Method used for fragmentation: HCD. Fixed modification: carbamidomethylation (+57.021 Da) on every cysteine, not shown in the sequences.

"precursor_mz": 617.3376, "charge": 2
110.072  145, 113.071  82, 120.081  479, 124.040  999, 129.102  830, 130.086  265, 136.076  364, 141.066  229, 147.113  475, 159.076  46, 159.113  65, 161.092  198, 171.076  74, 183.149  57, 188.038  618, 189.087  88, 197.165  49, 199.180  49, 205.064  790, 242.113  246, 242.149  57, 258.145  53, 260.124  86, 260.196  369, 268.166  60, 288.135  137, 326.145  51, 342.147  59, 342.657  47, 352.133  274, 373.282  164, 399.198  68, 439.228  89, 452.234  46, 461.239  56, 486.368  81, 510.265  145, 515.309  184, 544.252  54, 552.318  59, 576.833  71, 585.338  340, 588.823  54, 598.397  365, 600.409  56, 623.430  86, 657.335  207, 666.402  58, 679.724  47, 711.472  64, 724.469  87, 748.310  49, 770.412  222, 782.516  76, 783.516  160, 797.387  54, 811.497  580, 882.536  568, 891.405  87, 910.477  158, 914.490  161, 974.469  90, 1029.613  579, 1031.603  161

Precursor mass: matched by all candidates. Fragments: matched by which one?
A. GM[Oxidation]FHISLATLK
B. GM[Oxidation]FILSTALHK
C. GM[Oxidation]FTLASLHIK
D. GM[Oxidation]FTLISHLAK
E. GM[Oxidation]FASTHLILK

Answer: E

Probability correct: 0.99
Assignments:
- y1, 147.113
- y2, 260.196
- y3, 373.282
- y4, 486.368
- y5, 623.430
- y6, 724.469
- y7, 811.497
- y8, 882.536
- y9, 1029.613
- y9++, 515.309
- y10++, 588.823
- b2, 205.064
- b3, 352.133
- b7, 748.310
- b9, 974.469
- y1-H2O, 129.102
- y1-NH3, 130.086
- b2-CH4SO, 141.066
- b3-CH4SO, 288.135
- b9-CH4SO, 910.477
- precursor-CH4SO++, 585.338
- internal AS, 159.076
- internal ST-CO, 161.092
- internal ST-H2O, 171.076
- internal ST, 189.087
- internal AST-H2O, 242.113
- internal AST, 260.124
- internal STH, 326.145
- internal STHL, 439.228
- imm H, 110.072
- imm F, 120.081